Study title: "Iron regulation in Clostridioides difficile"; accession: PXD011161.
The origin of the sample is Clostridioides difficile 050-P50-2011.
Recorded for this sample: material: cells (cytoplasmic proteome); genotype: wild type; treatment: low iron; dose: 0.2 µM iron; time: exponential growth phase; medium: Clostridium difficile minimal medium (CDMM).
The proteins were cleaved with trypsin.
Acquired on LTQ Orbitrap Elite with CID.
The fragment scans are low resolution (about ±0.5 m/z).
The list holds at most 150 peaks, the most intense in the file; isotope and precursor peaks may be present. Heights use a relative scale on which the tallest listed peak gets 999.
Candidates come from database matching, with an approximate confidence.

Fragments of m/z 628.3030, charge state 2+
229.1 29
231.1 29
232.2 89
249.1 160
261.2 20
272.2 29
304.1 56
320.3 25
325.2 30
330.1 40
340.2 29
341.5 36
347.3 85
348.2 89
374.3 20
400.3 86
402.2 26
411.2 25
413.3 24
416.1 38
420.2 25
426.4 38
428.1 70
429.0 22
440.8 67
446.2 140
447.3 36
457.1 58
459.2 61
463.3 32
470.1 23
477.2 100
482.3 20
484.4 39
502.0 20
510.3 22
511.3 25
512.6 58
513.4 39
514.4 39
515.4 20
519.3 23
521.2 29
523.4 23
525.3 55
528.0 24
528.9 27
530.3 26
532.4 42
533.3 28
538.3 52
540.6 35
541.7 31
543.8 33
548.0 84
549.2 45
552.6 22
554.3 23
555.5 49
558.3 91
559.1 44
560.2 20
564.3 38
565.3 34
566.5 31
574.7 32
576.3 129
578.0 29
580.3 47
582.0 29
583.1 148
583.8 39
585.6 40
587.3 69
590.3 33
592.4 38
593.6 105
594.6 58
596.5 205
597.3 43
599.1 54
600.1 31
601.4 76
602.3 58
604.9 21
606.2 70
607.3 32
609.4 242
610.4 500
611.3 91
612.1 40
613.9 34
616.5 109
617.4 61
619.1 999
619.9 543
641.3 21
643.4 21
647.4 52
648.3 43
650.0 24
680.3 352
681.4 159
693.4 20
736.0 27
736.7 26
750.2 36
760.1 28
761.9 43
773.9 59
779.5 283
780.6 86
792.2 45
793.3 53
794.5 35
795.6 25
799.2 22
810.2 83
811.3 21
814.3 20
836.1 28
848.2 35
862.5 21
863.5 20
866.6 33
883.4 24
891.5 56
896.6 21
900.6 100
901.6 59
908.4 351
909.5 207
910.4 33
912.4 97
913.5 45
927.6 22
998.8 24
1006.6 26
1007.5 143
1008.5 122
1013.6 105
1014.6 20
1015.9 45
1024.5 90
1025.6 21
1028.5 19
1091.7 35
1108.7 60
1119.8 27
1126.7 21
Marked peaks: 231.1 (b2-H2O), 232.2 (y2), 249.1 (b2), 347.3 (y3), 348.2 (b3), 446.2 (y4), 447.3 (y4 M+1), 459.2 (b4-H2O), 477.2 (b4), 558.3 (b5-H2O), 559.1 (b5-H2O M+1), 576.3 (b5), 609.4 (y5), 619.1 (prec-H2O²⁺), 647.4 (b6), 680.3 (y6), 681.4 (y6 M+1), 779.5 (y7), 780.6 (y7 M+1), 810.2 (b7), 811.3 (b7 M+1), 908.4 (y8), 909.5 (y8 M+1), 1007.5 (y9), 1024.5 (b9), 1025.6 (b9 M+1), 1108.7 (y10)
Possible identities:
- M(ox)TVEVAYVDGR | high
Chemical formula: C53H86N14O19S
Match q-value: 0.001